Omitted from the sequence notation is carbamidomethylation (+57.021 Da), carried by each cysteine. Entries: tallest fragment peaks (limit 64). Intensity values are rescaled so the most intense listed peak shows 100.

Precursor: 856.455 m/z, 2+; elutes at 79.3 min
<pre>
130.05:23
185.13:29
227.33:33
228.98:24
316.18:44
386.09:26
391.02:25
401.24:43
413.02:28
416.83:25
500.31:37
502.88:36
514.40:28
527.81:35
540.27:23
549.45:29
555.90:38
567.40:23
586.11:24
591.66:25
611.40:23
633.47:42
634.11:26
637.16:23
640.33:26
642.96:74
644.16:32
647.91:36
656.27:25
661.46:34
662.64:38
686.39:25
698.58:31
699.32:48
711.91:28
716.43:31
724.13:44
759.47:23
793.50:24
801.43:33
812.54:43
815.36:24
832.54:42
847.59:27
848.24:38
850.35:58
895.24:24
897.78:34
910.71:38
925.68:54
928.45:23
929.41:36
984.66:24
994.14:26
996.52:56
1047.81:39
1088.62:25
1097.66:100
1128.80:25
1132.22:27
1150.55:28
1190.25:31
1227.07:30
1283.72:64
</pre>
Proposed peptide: ALMLWTALNSDIAHR
Match confidence: 0.99
Mods: none
Precursor neutral mass: 1710.895 Da
Residues the ladder does not order: A1-L2, D11-R15
Assignments: b2 = 185.13, b3 = 316.18, y10 2+ = 549.45, y5 = 611.40, y6 = 698.58, y12 2+ = 699.32, b6 = 716.43, a7 = 759.47, y7 = 812.54, precursor-H2O 2+ = 847.59, y8 = 925.68, y9 = 996.52, y10 = 1097.66, y11 = 1283.72

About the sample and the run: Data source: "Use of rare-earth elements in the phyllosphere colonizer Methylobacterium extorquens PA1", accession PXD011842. This one is from Methylorubrum extorquens PA1. Sample details: strain: PA1; material: bacterial cells. Enzymatic digestion was performed using trypsin. Instrument used: Orbitrap Fusion. Fragmentation used: HCD. Low-resolution MS/MS; allow 0.5 m/z on fragment masses.